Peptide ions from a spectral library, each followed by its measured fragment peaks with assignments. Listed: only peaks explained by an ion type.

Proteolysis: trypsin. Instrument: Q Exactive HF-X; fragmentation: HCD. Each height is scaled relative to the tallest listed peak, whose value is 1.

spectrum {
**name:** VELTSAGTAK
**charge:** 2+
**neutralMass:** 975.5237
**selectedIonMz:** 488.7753
Mass,relative abundance,label
102.057,0.154,immonium E
129.104,0.437,y1-H2O+
130.088,0.075,y1-NH3+
147.115,0.140,y1+
155.084,0.039,int. TA-H2O
159.079,0.062,int. SA
173.095,0.049,int. TA
187.147,0.048,int. LT-CO
197.132,0.033,int. LT-H2O
201.126,1.000,a2+
215.142,0.111,int. LT
216.100,0.039,int. SAG
218.153,0.067,y2+
229.121,0.956,b2+
318.176,0.024,y7++
319.202,0.064,y3+
342.207,0.054,b3+
358.214,0.026,y4-H2O+
376.224,0.137,y4+
447.263,0.141,y5+
516.286,0.034,y6-H2O+
534.294,0.349,y6+
617.333,0.051,y7-H2O+
635.344,0.649,y7+
730.420,0.129,y8-H2O+
748.430,0.957,y8+
859.467,0.090,y9-H2O+
877.471,0.282,y9+
}
Est. probability: 99%

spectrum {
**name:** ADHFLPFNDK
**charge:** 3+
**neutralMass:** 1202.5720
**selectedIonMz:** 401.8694
Mass,relative abundance,label
110.073,0.484,immonium H
120.083,1.000,immonium F
129.104,0.380,y1-H2O+
130.088,0.210,y1-NH3+
147.115,0.241,y1+
159.079,0.045,a2+
217.137,0.052,int. PF-CO
245.133,0.035,int. PF
253.097,0.035,int. DH
262.144,0.070,y2+
285.137,0.030,int. HF
306.122,0.029,b3-H2O+
310.659,0.140,y5++
324.135,0.182,b3+
359.163,0.055,y3-NH3+
376.188,0.126,y3+
377.149,0.023,int. FND
400.167,0.035,int. DHF
443.209,0.065,a4+
471.205,0.092,b4+
474.204,0.052,int. PFND
584.290,0.083,b5+
620.311,0.183,y5+
}
Est. probability: 99%

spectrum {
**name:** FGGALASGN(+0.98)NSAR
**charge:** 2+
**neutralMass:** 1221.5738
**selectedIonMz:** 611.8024
Mass,relative abundance,label
120.082,0.284,immonium F
158.094,0.037,y1-NH3+
175.121,0.161,y1+
177.104,0.041,a2+
186.090,0.073,int. GGA
205.100,0.141,b2+
242.153,0.056,int. GAL
262.122,0.449,b3+
299.175,0.137,int. GGAL
305.164,0.280,a4+
333.158,0.337,b4+
418.250,0.238,a5+
446.246,0.089,b5+
447.236,0.426,y4+
489.288,0.077,a6+
517.285,0.043,b6+
544.256,0.028,y5-H2O+
562.264,0.119,y5+
619.287,0.309,y6+
688.308,0.025,y7-H2O+
706.320,0.781,y7+
759.347,0.059,y8-H2O+
760.337,0.028,y8-NH3+
776.371,0.032,b9+
777.358,1.000,y8+
890.443,0.386,y9+
961.488,0.044,y10+
1018.497,0.066,y11+
1075.523,0.074,y12+
}
Est. probability: 98%